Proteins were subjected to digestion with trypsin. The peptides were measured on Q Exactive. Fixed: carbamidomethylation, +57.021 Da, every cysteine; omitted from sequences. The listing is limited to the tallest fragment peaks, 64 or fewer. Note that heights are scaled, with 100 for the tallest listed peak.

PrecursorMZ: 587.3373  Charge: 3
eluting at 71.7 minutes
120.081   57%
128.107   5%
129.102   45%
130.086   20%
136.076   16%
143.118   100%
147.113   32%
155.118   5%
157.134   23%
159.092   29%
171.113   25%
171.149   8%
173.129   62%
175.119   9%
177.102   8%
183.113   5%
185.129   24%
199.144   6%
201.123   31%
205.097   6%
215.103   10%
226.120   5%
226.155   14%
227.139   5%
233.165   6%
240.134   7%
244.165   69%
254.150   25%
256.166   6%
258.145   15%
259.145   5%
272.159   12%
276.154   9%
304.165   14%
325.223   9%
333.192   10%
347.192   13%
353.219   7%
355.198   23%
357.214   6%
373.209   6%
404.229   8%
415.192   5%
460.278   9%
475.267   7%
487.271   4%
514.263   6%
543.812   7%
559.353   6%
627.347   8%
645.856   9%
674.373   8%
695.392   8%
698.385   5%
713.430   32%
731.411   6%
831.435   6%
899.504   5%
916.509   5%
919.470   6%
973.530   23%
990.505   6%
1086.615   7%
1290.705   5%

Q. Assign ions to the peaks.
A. 147.113 y1, 276.154 y2, 347.192 y3, 460.278 y4, 559.353 y5, 674.373 y6, 916.509 y8, 973.530 y9, 487.271 y9 2+, 1290.705 y12, 645.856 y12 2+, 695.392 y13 2+, 171.113 b2, 272.159 b3, 1086.615 b11, 543.812 b11 2+, 129.102 y1-H2O, 130.086 y1-NH3, 258.145 y2-H2O, 254.150 b3-H2O, 353.219 b4-H2O, 143.118 a2, 244.165 a3, 157.134 int(LA-CO), 171.149 int(VV-CO), 173.129 int(TV-CO), 177.102 int(GF-CO), 183.113 int(TV-H2O), 185.129 int(LA), 199.144 int(VV), 201.123 int(TV), 205.097 int(GF), 215.103 int(DV), 256.166 int(VVG), 304.165 int(VGF), 357.214 int(TVVG), 415.192 int(GNKD), 120.081 Imm-F

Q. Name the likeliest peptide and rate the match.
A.
1. GITVVGFIGNKDVLAEK | 99%

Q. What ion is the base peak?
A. You are looking at a2 at m/z 143.118, which corresponds to the first 2 residues (GI), charge 1+, minus CO.

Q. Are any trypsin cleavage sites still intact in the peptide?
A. The missed-cleavage count is 1, with no cut after K11.